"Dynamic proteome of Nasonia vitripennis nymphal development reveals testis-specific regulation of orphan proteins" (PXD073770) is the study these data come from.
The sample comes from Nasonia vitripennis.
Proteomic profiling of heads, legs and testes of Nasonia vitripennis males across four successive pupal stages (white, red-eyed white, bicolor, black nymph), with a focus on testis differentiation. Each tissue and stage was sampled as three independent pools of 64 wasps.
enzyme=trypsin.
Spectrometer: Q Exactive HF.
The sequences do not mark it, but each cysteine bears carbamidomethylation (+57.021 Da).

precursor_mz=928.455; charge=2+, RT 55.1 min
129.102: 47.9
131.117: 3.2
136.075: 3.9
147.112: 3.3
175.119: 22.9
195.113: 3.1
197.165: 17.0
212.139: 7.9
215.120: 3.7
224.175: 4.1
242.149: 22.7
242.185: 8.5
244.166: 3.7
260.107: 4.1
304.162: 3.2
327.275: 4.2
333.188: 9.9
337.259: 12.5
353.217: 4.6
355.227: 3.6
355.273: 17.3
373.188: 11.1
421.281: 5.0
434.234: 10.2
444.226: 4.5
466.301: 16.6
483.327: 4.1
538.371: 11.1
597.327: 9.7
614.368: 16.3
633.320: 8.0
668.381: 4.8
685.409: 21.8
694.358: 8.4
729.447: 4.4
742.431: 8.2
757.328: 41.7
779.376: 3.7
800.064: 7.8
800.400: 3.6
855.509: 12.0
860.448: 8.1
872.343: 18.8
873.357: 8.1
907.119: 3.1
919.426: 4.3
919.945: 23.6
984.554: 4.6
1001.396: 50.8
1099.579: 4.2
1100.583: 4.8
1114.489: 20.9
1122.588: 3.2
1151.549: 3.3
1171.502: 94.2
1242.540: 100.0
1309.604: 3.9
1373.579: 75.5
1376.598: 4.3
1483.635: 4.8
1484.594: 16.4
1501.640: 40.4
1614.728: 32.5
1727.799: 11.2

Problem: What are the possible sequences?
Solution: KLLQMAGIEDCYTSAR, probability 0.99

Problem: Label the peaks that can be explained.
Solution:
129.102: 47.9 n/a
131.117: 3.2 n/a
136.075: 3.9 Imm-Y
147.112: 3.3 n/a
175.119: 22.9 y1
195.113: 3.1 n/a
197.165: 17.0 n/a
212.139: 7.9 n/a
215.120: 3.7 n/a
224.175: 4.1 b2-H2O
242.149: 22.7 internal LQ
242.185: 8.5 b2
244.166: 3.7 n/a
260.107: 4.1 internal QM
304.162: 3.2 n/a
327.275: 4.2 a3
333.188: 9.9 y3
337.259: 12.5 b3-H2O
353.217: 4.6 n/a
355.227: 3.6 n/a
355.273: 17.3 b3
373.188: 11.1 internal LQM
421.281: 5.0 n/a
434.234: 10.2 y4
444.226: 4.5 internal LQMA
466.301: 16.6 b4-NH3
483.327: 4.1 b4
538.371: 11.1 n/a
597.327: 9.7 n/a
614.368: 16.3 b5
633.320: 8.0 n/a
668.381: 4.8 b6-NH3
685.409: 21.8 b6
694.358: 8.4 n/a
729.447: 4.4 n/a
742.431: 8.2 b7
757.328: 41.7 y6
779.376: 3.7 n/a
800.064: 7.8 n/a
800.400: 3.6 n/a
855.509: 12.0 b8
860.448: 8.1 n/a
872.343: 18.8 n/a
873.357: 8.1 n/a
907.119: 3.1 n/a
919.426: 4.3 n/a
919.945: 23.6 p-NH3^2
984.554: 4.6 b9
1001.396: 50.8 y8
1099.579: 4.2 b10
1100.583: 4.8 b10+i
1114.489: 20.9 y9
1122.588: 3.2 n/a
1151.549: 3.3 n/a
1171.502: 94.2 y10
1242.540: 100.0 y11
1309.604: 3.9 n/a
1373.579: 75.5 y12
1376.598: 4.3 n/a
1483.635: 4.8 y13-H2O
1484.594: 16.4 y13-NH3
1501.640: 40.4 y13
1614.728: 32.5 y14
1727.799: 11.2 y15

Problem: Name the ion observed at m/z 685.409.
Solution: m/z 685.409: b6, the first 6 residues (KLLQMA), charge 1+.

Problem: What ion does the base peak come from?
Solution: The peak at m/z 1242.540 comes from y11, that is, the last 11 residues (AGIEDCYTSAR), charge 1+.